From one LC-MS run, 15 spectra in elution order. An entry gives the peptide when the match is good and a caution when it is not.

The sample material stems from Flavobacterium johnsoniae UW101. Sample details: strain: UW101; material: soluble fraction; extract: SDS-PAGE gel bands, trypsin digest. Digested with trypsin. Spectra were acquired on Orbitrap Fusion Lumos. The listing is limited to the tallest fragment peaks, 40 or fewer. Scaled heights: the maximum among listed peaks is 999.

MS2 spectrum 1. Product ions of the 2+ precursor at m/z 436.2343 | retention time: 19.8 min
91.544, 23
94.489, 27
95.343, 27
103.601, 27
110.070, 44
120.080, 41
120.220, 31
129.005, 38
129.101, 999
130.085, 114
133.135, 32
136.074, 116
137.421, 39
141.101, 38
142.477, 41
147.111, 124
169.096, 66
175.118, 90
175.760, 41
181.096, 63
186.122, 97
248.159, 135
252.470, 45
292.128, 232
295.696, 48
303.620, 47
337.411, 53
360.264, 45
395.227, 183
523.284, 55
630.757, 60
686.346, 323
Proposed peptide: GKYQFTK
Assignment confidence: probable
Also possible: none
Modified residues: none
Error: -6.8 ppm
Explained intensity: 67%
From protein: Candidate beta-D-/alpha-L-glycosidase Glycoside hydrolase family 43 (Fjoh_3109, A5FFA0)
Peak assignments:
- 147.111: y1
- 248.159: y2
- 395.227: y3
- 523.284: y4
- 686.346: y5
- 186.122: b2
- 129.101: y1-18
- 130.085: y1-17
- 169.096: b2-17
- 120.080: imm. F
- 136.074: imm. Y

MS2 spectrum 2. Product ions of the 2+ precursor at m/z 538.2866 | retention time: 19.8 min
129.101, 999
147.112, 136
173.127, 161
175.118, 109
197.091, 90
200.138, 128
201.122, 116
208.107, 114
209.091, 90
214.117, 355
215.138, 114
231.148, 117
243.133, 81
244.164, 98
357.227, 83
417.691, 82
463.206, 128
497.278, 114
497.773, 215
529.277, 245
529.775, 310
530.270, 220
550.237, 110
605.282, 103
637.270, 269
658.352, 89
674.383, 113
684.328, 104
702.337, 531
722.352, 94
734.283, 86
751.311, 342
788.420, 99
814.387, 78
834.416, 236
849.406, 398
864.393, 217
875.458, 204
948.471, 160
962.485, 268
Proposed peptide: ISSNTQLANK
Assignment confidence: probable
Also possible: none
Modified residues: none
Error: -7.7 ppm
Explained intensity: 35%
From protein: Altronate dehydratase (Fjoh_4258, A5FBZ9)
Peak assignments:
- 147.112: y1
- 674.383: y6
- 788.420: y7
- 875.458: y8
- 962.485: y9
- 201.122: b2
- 129.101: y1-18
- 173.127: a2
- 529.277: precursor-18(2+)
- 529.775: precursor-17(2+)
Further peaks fit a co-eluting peptide: VNLNSSC[Carbamidomethyl]QR (2+, m/z 539.26): y1 175.118, b2 214.117, y3 463.206, y4 550.237, y5 637.270, y6 751.311, y7 864.393

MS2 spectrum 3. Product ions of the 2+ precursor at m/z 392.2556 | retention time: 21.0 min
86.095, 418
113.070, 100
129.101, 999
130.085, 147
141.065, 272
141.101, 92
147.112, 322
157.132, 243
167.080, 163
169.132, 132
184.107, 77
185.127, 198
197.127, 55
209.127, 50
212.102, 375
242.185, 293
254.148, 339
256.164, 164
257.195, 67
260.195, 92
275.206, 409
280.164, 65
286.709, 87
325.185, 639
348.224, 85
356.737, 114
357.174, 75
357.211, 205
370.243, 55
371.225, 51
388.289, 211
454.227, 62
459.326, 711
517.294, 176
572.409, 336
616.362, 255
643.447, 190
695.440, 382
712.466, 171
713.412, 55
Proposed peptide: unassigned

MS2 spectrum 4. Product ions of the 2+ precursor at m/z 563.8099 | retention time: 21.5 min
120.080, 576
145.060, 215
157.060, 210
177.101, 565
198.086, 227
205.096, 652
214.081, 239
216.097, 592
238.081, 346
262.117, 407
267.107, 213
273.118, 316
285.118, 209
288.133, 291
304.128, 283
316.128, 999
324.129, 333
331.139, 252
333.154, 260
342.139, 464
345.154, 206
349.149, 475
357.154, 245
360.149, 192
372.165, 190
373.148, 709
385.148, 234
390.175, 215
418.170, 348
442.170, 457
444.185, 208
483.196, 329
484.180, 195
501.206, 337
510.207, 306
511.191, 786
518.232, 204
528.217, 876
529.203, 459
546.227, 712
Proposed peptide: no reliable match

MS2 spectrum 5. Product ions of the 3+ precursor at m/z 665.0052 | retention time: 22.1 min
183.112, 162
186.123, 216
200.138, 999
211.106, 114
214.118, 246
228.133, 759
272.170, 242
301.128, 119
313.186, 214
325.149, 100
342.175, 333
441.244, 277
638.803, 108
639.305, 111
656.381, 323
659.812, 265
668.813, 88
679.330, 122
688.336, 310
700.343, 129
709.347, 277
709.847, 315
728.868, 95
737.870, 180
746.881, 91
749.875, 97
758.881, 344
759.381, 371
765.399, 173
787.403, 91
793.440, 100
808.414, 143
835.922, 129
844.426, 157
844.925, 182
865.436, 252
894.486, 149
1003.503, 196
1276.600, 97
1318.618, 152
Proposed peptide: no peptide assigned

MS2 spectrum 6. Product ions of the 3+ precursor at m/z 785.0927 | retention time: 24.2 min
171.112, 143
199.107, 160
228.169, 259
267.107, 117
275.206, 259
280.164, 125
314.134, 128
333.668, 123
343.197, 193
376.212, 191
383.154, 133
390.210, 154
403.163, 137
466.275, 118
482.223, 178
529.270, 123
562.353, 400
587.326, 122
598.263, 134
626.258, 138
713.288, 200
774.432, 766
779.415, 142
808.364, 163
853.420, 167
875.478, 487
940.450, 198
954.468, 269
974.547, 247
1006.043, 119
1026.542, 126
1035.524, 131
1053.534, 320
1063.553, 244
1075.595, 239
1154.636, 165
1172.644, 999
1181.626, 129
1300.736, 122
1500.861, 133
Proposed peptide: VKDMIEHSLKPTVTPDTSVKK
Assignment confidence: confident
Also possible: none
Modified residues: none
Error: -6.8 ppm
Explained intensity: 73%
From protein: KpsF/GutQ family protein (Fjoh_0282, A5FNA5)
Peak assignments:
- 275.206: y2
- 562.353: y5
- 774.432: y7
- 875.478: y8
- 974.547: y9
- 1075.595: y10
- 1172.644: y11
- 1300.736: y12
- 1500.861: y14
- 1006.043: y18(2+)
- 1063.553: y19(2+)
- 228.169: b2
- 343.197: b3
- 853.420: b7
- 940.450: b8
- 1053.534: b9
- 1181.626: b10
- 1154.636: y11-18
- 1035.524: b9-18
- 779.415: precursor-17(3+)
- 171.112: internal PT-28
- 199.107: internal PT
- 267.107: internal EH
- 314.134: internal TPD
- 466.275: internal HSLK

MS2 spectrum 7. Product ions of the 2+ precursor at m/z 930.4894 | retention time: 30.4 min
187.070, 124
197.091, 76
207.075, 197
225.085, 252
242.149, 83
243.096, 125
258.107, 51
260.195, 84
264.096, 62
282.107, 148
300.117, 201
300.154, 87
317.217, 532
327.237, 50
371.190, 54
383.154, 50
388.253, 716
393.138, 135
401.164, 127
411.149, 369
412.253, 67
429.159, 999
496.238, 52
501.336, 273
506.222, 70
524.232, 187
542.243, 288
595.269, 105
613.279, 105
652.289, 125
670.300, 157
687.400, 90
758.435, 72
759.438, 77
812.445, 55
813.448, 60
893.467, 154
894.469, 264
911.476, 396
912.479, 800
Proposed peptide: no confident match

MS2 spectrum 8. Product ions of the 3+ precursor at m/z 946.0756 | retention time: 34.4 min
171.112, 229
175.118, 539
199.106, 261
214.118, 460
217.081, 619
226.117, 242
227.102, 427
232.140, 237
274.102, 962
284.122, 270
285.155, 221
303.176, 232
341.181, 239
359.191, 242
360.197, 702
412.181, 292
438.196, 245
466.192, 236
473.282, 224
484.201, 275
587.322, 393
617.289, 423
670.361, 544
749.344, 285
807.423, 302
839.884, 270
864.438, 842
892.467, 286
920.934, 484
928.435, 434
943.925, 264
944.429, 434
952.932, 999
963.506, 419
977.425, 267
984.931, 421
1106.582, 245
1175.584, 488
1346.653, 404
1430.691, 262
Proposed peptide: no peptide assigned

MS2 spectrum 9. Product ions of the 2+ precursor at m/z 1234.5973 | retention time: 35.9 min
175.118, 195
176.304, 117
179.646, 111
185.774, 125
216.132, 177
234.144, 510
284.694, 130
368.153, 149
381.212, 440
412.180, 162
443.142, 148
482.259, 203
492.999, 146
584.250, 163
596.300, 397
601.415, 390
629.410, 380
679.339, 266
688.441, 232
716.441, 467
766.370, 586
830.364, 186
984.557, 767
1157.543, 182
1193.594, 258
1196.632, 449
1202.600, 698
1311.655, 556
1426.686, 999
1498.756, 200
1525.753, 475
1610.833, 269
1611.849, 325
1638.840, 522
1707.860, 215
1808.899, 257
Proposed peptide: unidentified

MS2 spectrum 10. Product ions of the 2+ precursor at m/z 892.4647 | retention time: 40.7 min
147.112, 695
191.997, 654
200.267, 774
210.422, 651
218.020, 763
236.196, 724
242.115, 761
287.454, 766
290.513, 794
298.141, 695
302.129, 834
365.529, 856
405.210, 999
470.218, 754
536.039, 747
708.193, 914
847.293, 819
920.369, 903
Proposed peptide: unidentified

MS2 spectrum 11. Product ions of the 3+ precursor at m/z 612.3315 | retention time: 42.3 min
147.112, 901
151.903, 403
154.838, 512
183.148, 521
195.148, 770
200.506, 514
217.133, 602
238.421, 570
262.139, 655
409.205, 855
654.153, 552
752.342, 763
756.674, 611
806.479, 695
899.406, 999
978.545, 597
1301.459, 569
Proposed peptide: QSGVKPILLFDDIFDK
Assignment confidence: probable
Also possible: none
Modified residues: none
Error: -8.2 ppm
Explained intensity: 44%
From protein: DNA replication and repair protein RecF (recF, A5FNH5)
Peak assignments:
- 147.112: y1
- 262.139: y2
- 409.205: y3
- 752.342: y6
- 899.406: y7
- 806.479: b8-17

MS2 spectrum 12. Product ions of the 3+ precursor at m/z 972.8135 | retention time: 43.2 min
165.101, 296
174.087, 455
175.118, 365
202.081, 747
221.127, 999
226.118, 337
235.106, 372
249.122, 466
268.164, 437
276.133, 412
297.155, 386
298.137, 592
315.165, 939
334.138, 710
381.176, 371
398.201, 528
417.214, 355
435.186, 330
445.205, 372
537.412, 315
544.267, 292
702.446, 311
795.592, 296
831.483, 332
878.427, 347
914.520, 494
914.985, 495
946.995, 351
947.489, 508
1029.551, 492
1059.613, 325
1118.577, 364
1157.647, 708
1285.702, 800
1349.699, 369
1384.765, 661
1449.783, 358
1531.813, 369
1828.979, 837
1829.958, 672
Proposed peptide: NSLTFADFQPEAFVQKDM[Oxidation]ELSLTIR
Assignment confidence: probable
Also possible: none
Modified residues: oxidation on M18
Error: -6.5 ppm
Explained intensity: 61%
From protein: Uncharacterized protein (Fjoh_0753, A5FLY1)
Peak assignments:
- 175.118: y1
- 702.446: y6
- 831.483: y7
- 1349.699: y11
- 946.995: y16(2+)
- 202.081: b2
- 315.165: b3
- 914.520: y8-64
- 1029.551: y9-64
- 1157.647: y10-64
- 1285.702: y11-64
- 1384.765: y12-64
- 1828.979: y16-64
- 914.985: y16-64(2+)
- 297.155: b3-18
- 298.137: b3-17
- 398.201: b4-18
- 174.087: a2
- 334.138: internal FAD
- 435.186: internal TFAD
- 445.205: internal PEAF
- 947.489: y16(2+)+i

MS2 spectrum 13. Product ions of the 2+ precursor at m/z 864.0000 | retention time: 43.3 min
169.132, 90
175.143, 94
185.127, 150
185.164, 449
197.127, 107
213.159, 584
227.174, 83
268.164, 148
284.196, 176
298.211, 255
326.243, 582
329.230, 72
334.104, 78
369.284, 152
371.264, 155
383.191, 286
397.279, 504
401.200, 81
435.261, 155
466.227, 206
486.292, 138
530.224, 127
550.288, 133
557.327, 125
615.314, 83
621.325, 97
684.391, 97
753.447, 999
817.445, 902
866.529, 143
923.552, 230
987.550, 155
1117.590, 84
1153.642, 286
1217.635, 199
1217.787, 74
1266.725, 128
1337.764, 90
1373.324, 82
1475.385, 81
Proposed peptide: unknown

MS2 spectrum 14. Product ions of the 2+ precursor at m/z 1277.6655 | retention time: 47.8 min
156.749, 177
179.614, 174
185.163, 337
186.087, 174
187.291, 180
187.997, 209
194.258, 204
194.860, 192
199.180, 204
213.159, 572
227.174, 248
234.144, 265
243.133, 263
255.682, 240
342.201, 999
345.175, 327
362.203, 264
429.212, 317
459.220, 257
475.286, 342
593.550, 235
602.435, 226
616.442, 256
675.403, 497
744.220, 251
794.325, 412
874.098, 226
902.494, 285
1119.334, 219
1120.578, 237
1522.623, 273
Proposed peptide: VLELWTEKDLNDFYISLLQSK
Assignment confidence: probable
Also possible: none
Modified residues: none
Error: -7.9 ppm
Explained intensity: 43%
From protein: Prokaryotic RING finger family 4 (Fjoh_4747, A5FAM6)
Peak assignments:
- 234.144: y2
- 362.203: y3
- 475.286: y4
- 675.403: y6
- 213.159: b2
- 342.201: b3
- 345.175: y3-17
- 185.163: a2
- 429.212: internal ELW

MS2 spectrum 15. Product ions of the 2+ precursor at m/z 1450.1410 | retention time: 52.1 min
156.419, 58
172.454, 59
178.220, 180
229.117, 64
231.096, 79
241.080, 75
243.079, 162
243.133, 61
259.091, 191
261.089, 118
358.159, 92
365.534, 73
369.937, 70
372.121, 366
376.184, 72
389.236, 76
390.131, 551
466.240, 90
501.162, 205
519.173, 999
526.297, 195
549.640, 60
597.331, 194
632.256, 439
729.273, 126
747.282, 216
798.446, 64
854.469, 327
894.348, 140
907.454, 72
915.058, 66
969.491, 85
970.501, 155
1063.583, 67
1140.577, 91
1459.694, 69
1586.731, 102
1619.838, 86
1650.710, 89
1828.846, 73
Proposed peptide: none found